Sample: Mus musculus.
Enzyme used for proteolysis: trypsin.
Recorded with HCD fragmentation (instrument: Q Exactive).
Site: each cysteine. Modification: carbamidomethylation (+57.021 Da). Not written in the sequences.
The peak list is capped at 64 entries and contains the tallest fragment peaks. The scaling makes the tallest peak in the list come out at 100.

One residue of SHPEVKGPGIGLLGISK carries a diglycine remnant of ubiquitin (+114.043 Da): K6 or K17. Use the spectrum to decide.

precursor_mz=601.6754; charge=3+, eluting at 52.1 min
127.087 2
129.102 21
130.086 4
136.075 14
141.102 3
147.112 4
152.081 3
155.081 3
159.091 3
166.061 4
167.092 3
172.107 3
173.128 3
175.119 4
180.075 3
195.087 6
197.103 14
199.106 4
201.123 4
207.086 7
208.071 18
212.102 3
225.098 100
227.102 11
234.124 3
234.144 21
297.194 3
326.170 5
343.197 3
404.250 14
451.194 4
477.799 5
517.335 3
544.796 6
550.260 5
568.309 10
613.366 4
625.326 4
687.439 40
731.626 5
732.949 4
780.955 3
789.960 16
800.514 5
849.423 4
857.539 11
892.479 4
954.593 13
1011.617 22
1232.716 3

K6 bears the modification, and the peptide is SHPEVK[GG]GPGIGLLGISK. Judged by y2 at 234.144, y7 at 687.439 and y11 at 1011.617, the fit is to K6 and not to K17.

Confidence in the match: almost certain, 99%
Identified fragments: 127.087 [int. GP-CO], 129.102 [y1-H2O], 130.086 [y1-NH3], 147.112 [y1], 155.081 [int. GP], 173.128 [int. IS-CO], 197.103 [a2], 199.106 [int. PE-CO], 201.123 [int. IS], 207.086 [b2-H2O], 212.102 [int. GPG], 225.098 [b2], 227.102 [int. PE], 234.144 [y2], 326.170 [int. PEV], 404.250 [y4], 451.194 [b4], 477.799 [y10++], 517.335 [y5], 550.260 [b5], 568.309 [int. PEVK[GG]], 625.326 [int. PEVK[GG]G], 687.439 [y7], 780.955 [y15-H2O++], 789.960 [y15++], 800.514 [y8], 849.423 [b7], 857.539 [y9], 954.593 [y10], 1011.617 [y11]